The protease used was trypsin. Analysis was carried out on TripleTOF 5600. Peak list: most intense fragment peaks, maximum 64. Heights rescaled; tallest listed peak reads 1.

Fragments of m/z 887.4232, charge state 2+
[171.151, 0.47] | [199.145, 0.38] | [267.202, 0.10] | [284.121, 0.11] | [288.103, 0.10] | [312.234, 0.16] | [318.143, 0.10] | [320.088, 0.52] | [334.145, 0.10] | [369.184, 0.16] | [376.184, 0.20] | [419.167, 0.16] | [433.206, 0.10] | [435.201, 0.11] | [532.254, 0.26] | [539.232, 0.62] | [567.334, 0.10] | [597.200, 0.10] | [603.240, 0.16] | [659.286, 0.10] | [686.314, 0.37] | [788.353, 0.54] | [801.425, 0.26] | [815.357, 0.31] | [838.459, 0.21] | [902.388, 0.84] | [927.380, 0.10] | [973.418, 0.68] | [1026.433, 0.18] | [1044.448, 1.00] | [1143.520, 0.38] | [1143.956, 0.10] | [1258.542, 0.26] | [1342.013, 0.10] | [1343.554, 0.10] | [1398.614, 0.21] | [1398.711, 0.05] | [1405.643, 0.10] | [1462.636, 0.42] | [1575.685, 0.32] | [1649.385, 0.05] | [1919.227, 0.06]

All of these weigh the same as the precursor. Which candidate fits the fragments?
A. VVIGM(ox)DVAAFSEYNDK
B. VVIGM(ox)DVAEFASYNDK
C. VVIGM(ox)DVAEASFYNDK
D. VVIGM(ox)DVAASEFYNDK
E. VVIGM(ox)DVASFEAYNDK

Choice D, VVIGM(ox)DVAASEFYNDK.

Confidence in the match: secure
Ion assignments: y9 at 1044.448, y7 at 902.388, y8 at 973.418, y14++ at 788.353, int. GM(ox)D at 320.088, a2 at 171.151, y13 at 1462.636, y10 at 1143.520, b2 at 199.145, y5 at 686.314, y14 at 1575.685, y6 at 815.357, b8 at 801.425, y11 at 1258.542, y13-CH4SO at 1398.614, y3 at 376.184, y9-H2O at 1026.433, b3 at 312.234